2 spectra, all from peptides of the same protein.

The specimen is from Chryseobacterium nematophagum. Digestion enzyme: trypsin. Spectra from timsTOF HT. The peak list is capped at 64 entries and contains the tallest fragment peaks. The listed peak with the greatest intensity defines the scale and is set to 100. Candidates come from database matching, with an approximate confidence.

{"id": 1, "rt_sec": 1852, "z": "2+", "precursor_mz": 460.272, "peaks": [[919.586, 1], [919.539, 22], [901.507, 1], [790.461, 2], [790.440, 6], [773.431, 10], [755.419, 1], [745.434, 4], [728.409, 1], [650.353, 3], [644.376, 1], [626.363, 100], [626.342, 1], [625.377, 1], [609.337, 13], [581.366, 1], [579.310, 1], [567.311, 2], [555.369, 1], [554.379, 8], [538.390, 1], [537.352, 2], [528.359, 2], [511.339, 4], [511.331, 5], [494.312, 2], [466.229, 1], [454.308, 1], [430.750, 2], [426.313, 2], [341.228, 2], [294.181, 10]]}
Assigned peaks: [(294.181, "y2 +FK"), (466.229, "y4 +GD"), (579.310, "y5 +L"), (650.353, "y6 +A"), (341.228, "b3 +RIA"), (454.308, "b4 +L"), (511.339, "b5 +G"), (626.363, "b6 +D"), (773.431, "b7 +F"), (745.434, "y7-H2O"), (494.312, "b5-NH3"), (609.337, "b6-NH3"), (755.419, "b7-H2O"), (919.539, "p")]
Candidate sequences:
* RIALGDFK (very strong, 99%)

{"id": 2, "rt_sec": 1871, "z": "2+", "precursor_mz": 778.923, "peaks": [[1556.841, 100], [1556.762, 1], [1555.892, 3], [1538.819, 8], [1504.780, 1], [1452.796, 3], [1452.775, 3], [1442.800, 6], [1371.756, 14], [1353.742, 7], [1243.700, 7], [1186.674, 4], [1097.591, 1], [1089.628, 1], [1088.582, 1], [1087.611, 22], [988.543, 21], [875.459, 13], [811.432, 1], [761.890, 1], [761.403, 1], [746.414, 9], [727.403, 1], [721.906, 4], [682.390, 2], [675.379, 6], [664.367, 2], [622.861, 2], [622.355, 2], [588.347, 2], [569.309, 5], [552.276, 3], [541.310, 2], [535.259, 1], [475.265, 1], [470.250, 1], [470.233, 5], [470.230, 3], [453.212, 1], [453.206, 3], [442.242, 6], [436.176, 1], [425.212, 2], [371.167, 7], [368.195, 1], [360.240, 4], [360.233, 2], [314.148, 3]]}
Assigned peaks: [(360.233, "y3 +KGR"), (475.265, "y4 +D"), (588.347, "y5 +L"), (675.379, "y6 +S"), (746.414, "y7 +A"), (875.459, "y8 +E"), (988.543, "y9 +I"), (1087.611, "y10 +V"), (1186.674, "y11 +V"), (1243.700, "y12 +G"), (622.355, "y12++"), (1371.756, "y13 +Q"), (1442.800, "y14 +A"), (721.906, "y14++"), (314.148, "b3 +NAQ"), (371.167, "b4 +G"), (470.233, "b5 +V"), (569.309, "b6 +V"), (682.390, "b7 +I"), (811.432, "b8 +E"), (1353.742, "y13-H2O"), (453.212, "b5-NH3"), (552.276, "b6-NH3"), (442.242, "a5"), (541.310, "a6"), (1556.841, "p"), (622.861, "y12++ isotope")]
Candidate sequences:
* NAQGVVIEASLDKGR (very strong, 99%)

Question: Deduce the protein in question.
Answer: Translation initiation factor IF-2 (infB, A0A3M7TCL1).

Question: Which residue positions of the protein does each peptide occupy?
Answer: NAQGVVIEASLDKGR (662-676), RIALGDFK (778-785).

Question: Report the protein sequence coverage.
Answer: 2% coverage, from 23 of 988 residues.